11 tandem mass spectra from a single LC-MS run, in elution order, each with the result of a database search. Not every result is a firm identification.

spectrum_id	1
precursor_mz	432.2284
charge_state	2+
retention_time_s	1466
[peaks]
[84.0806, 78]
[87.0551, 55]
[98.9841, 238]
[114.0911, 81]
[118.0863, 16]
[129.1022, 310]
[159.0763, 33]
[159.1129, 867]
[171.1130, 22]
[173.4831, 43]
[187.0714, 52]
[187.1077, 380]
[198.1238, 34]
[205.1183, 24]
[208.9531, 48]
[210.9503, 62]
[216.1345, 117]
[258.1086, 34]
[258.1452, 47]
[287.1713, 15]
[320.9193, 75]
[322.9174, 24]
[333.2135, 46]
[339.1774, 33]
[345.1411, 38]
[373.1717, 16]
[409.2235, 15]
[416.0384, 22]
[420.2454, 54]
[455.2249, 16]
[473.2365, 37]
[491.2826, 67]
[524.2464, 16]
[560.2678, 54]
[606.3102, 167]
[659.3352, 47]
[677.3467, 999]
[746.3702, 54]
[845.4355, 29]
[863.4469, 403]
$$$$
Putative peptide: SVADASKSV (prob. 0.99)
Peak identities: 118.0863 y1, 205.1183 y2, 333.2135 y3, 420.2454 y4, 491.2826 y5, 606.3102 y6, 677.3467 y7, 339.1774 y7(2+), 187.1077 b2, 258.1452 b3, 373.1717 b4, 659.3352 b7, 746.3702 b8, 159.1129 a2, 863.4469 precursor, 159.0763 internal AS, 171.1130 internal VA, 187.0714 internal AD, 198.1238 internal SK-18, 216.1345 internal SK, 258.1086 internal ADA, 287.1713 internal ASK, 345.1411 internal ADAS, 84.0806 immonium K-17

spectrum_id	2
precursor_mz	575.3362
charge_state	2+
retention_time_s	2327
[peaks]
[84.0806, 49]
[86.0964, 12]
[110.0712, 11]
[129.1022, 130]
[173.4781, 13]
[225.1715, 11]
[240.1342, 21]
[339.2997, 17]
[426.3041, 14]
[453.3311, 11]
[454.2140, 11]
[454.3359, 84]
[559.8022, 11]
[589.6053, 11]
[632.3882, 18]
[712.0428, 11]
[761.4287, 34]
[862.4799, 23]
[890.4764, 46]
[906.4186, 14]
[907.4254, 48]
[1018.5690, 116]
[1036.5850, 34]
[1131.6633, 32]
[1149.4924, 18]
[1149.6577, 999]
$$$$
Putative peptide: RLFSKEEKL (prob. 0.90)
Peak identities: 632.3882 b5, 761.4287 b6, 890.4764 b7, 1018.5690 b8, 862.4799 y7-18, 1149.6577 precursor, 84.0806 immonium K-17, 86.0964 immonium L/I

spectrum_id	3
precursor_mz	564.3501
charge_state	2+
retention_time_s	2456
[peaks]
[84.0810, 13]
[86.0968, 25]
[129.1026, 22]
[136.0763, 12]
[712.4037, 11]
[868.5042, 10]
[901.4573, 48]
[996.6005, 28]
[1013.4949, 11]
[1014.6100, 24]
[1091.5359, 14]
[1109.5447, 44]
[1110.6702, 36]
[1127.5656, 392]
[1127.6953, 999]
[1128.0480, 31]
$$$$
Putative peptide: RLAELERKL (prob. 0.80); alternatively LNRNKIEKI (prob. 0.10)
Another sequence also explains some of the peaks.
Peak identities for the leading candidate: 712.4037 b6, 868.5042 b7, 996.6005 b8, 1127.6953 precursor, 84.0810 immonium K-17, 86.0968 immonium L/I

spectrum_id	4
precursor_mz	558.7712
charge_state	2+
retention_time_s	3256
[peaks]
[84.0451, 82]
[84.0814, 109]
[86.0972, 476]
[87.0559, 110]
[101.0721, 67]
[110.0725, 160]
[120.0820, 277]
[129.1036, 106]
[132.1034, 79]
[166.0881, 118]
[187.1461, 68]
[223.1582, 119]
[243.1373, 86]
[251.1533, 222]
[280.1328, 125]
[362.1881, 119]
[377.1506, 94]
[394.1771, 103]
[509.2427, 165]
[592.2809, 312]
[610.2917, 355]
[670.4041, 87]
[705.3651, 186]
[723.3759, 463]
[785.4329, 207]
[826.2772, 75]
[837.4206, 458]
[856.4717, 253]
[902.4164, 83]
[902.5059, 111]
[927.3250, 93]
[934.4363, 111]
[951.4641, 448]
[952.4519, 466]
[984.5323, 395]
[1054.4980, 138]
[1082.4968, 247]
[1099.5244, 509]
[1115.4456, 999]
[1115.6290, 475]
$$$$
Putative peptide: HLEETINNF (prob. 0.99)
Peak identities: 166.0881 y1, 280.1328 y2, 394.1771 y3, 251.1533 b2, 509.2427 b4, 610.2917 b5, 723.3759 b6, 362.1881 b6(2+), 837.4206 b7, 951.4641 b8, 377.1506 y3-17, 592.2809 b5-18, 705.3651 b6-18, 934.4363 b8-17, 223.1582 a2, 243.1373 internal LE, 84.0451 immonium E-18, 86.0972 immonium L/I, 87.0559 immonium N, 110.0725 immonium H, 120.0820 immonium F

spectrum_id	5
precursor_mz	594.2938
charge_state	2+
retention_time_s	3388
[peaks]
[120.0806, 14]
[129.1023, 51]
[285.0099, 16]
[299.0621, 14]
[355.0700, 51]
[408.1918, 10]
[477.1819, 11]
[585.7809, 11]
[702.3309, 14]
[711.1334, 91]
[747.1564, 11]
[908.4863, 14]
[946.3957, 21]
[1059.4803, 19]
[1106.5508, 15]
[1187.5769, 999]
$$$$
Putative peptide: KLEDFFKNM[+15.9949] (prob. 0.90)
Peak identities: 408.1918 y3, 702.3309 y5, 946.3957 y7, 1059.4803 y8, 908.4863 b7, 585.7809 precursor-17(2+), 1187.5769 precursor, 120.0806 immonium F

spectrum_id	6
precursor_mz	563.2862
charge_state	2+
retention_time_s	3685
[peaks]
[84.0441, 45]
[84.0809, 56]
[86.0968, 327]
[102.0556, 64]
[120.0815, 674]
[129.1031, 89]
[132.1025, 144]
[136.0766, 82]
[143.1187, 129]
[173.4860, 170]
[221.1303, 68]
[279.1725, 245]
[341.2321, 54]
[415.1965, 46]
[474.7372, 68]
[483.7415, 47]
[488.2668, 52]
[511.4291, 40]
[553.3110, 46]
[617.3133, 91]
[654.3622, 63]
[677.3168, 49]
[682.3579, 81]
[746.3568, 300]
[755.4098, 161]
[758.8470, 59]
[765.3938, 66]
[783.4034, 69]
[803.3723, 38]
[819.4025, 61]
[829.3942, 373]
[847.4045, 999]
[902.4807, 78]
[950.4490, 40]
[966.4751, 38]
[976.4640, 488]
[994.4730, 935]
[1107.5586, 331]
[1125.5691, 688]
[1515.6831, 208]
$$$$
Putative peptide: RLAM[+15.9949]EETFL (prob. 0.99)
Peak identities: 132.1025 y1, 279.1725 y2, 341.2321 b3, 488.2668 b4, 617.3133 b5, 746.3568 b6, 847.4045 b7, 994.4730 b8, 553.3110 b5-64, 682.3579 b6-64, 783.4034 b7-64, 829.3942 b7-18, 415.1965 b7-18(2+), 976.4640 b8-18, 966.4751 a8, 1125.5691 precursor, 84.0441 immonium E-18, 86.0968 immonium L/I, 102.0556 immonium E, 120.0815 immonium F

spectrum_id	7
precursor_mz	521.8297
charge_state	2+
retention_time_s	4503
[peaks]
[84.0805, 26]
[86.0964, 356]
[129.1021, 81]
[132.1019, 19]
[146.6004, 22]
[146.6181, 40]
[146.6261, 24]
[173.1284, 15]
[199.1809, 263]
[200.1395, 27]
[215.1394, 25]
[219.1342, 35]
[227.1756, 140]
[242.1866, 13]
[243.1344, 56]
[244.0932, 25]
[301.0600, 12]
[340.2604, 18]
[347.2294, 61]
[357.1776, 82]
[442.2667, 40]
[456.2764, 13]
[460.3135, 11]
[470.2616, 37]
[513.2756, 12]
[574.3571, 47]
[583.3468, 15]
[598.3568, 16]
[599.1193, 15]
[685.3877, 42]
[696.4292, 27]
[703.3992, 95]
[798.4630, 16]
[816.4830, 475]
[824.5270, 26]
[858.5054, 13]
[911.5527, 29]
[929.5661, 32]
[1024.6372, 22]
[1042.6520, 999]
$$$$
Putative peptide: LILENIKSL (prob. 0.99)
Peak identities: 132.1019 y1, 219.1342 y2, 347.2294 y3, 460.3135 y4, 574.3571 y5, 703.3992 y6, 816.4830 y7, 929.5661 y8, 227.1756 b2, 340.2604 b3, 583.3468 b5, 696.4292 b6, 824.5270 b7, 911.5527 b8, 685.3877 y6-18, 199.1809 a2, 1042.6520 precursor, 215.1394 internal LE-28, 242.1866 internal IK, 243.1344 internal LE, 244.0932 internal EN, 357.1776 internal LEN, 470.2616 internal ILEN, 84.0805 immonium K-17, 86.0964 immonium L/I

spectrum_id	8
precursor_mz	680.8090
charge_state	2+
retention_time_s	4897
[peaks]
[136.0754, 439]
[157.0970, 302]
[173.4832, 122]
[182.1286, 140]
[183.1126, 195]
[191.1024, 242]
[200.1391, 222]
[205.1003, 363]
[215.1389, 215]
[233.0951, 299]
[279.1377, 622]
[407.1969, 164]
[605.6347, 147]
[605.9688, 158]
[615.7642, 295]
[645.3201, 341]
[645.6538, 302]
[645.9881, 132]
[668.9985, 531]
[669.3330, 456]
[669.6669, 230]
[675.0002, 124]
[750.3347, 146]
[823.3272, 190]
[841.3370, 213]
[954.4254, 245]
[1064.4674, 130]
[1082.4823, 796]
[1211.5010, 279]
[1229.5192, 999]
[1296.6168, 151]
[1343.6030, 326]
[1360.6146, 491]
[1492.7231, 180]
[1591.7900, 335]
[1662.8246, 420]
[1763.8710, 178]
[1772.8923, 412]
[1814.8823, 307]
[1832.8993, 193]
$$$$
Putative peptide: QVYGYDDLQM[+15.9949]L (prob. 0.99)
Peak identities: 279.1377 y2, 407.1969 y3, 750.3347 y6, 841.3370 b7, 954.4254 b8, 1082.4823 b9, 1229.5192 b10, 215.1389 y2-64, 823.3272 b7-18, 1064.4674 b9-18, 1211.5010 b10-18, 200.1391 a2, 1360.6146 precursor, 136.0754 immonium Y

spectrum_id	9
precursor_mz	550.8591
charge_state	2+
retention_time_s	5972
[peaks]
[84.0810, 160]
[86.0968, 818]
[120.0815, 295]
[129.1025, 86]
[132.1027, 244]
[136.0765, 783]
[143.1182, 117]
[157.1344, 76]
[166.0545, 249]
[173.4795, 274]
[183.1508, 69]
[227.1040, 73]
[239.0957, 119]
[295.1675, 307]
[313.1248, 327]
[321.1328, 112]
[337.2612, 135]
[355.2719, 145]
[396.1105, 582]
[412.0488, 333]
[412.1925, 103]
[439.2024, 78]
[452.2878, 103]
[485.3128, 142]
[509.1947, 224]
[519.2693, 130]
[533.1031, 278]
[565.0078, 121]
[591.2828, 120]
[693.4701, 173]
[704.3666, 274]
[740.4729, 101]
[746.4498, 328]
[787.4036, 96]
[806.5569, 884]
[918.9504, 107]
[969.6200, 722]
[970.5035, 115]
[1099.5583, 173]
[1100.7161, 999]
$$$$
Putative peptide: KLLPLAGLYL (prob. 0.90)
Peak identities: 132.1027 y1, 295.1675 y2, 746.4498 y7, 355.2719 b3, 693.4701 b7, 806.5569 b8, 969.6200 b9, 485.3128 b9(2+), 337.2612 b3-18, 1100.7161 precursor, 452.2878 internal PLAGL, 84.0810 immonium K-17, 86.0968 immonium L/I, 136.0765 immonium Y

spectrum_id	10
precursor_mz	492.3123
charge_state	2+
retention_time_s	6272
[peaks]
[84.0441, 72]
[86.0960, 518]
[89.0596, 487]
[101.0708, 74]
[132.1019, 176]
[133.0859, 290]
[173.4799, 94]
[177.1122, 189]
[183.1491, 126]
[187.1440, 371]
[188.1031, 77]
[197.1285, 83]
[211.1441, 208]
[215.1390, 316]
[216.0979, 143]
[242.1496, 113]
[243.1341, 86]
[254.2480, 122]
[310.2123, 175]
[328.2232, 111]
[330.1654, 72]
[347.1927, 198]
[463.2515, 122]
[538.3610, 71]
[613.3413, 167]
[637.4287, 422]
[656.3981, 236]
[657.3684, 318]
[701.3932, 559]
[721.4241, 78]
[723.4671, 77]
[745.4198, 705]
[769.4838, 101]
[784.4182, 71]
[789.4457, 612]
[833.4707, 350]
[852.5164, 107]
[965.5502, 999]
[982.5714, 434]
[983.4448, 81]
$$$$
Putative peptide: TLLPLVSQI (prob. 0.99)
Peak identities: 132.1019 y1, 347.1927 y3, 656.3981 y6, 769.4838 y7, 215.1390 b2, 328.2232 b3, 538.3610 b5, 637.4287 b6, 852.5164 b8, 242.1496 y2-18, 243.1341 y2-17, 330.1654 y3-17, 197.1285 b2-18, 310.2123 b3-18, 187.1440 a2, 84.0441 immonium Q-17, 86.0960 immonium L/I, 101.0708 immonium Q

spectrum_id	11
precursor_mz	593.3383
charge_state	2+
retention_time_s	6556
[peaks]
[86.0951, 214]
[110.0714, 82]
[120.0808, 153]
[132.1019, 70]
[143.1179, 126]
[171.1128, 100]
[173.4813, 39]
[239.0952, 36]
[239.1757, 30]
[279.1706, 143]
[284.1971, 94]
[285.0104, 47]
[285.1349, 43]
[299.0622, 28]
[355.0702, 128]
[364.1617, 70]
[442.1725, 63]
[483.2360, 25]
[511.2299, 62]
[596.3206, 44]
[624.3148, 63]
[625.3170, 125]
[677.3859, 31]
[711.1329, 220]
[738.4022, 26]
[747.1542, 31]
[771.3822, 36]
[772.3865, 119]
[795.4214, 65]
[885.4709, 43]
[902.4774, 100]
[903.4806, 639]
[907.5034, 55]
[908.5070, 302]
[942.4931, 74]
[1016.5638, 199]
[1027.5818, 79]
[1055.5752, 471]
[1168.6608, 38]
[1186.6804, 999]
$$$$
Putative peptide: GLLPEHFLFL (prob. 0.90)
Peak identities: 132.1019 y1, 279.1706 y2, 902.4774 y7, 171.1128 b2, 284.1971 b3, 907.5034 b8, 143.1179 a2, 364.1617 internal PEH, 511.2299 internal PEHF, 624.3148 internal PEHFL, 771.3822 internal PEHFLF, 86.0951 immonium L/I, 110.0714 immonium H, 120.0808 immonium F

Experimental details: Organism: Homo sapiens. Sample details: run type: fraction series; strain: SK-N-MC expressing HLA-A*02:01; material: cells; health: Ewing sarcoma; treatment: untreated; extract: HLA class I peptides (bb7.2 immunoprecipitation); fraction: 8. The experiment did not involve protease digestion of the sample. Which instrument? Orbitrap Fusion.